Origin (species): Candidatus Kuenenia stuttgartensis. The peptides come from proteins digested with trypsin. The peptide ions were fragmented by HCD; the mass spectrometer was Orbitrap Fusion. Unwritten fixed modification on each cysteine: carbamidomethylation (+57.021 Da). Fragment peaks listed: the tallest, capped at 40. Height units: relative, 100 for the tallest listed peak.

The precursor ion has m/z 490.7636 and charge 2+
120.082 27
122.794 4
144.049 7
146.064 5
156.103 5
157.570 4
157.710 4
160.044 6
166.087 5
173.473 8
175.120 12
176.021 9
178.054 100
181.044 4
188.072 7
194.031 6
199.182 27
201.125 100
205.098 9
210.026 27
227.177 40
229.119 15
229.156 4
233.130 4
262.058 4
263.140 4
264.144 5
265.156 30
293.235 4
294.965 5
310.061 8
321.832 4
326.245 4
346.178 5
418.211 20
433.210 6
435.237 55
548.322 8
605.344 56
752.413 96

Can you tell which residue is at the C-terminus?
Arginine, i.e. R.

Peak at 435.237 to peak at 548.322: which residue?
The difference is 113.085, which corresponds to leucine or isoleucine (L/I), residue mass 113.084.

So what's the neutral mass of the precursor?
979.513 Da = 2 × (m/z − 1.00728).

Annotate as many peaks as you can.
175.120 y1 +R, 435.237 y3 +PY, 548.322 y4 +I, 605.344 y5 +G, 752.413 y6 +F, 229.119 b2 +DI, 433.210 b4 +FG, 418.211 y3-NH3, 201.125 a2, 205.098 FG internal, 120.082 imm. F

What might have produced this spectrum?
DIFGIPYR, 0.99

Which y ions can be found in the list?
y1, y3, y4, y5 and y6.